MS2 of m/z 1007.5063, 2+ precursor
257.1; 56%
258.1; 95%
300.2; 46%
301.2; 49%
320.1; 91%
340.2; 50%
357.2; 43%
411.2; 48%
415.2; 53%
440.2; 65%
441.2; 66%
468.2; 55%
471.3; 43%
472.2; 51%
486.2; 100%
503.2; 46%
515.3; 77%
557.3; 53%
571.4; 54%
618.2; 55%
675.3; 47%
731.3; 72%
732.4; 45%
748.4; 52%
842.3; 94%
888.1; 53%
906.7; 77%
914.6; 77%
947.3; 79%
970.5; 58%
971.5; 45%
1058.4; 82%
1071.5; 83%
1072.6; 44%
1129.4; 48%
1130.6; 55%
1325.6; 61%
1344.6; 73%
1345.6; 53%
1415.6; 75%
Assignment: AGELDLASQAAQQLDDLQK (prob. 0.99)
Modified residues: none
Formula: C84H140N24O33
Calculated mass: 2013.0015 Da
Explained intensity: 35%
Cleavages seen: 9 of 18
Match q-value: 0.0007
Protein's organism: Trichodesmium erythraeum
Order not shown by the fragments: A1-E3, L4-D5, S8-Q9, A11-Q13, D16-K19
What each peak is:
y2-H2O+ 257.1
b3+ 258.1
b5-H2O+ 468.2
b5+ 486.2
y4+ 503.2
y5+ 618.2
y6+ 731.3
y6+ isotope 732.4
y9+ 1058.4
y10+ 1129.4
y12+ 1344.6
y12+ isotope 1345.6
y13+ 1415.6

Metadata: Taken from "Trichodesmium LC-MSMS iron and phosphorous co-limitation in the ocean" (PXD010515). The sample was obtained from Trichodesmium erythraeum IMS101. The sample: strain: IMS101. Proteins were cut into peptides with trypsin. Instrument used: Orbitrap Fusion. Fragment m/z values are accurate only to about 0.5.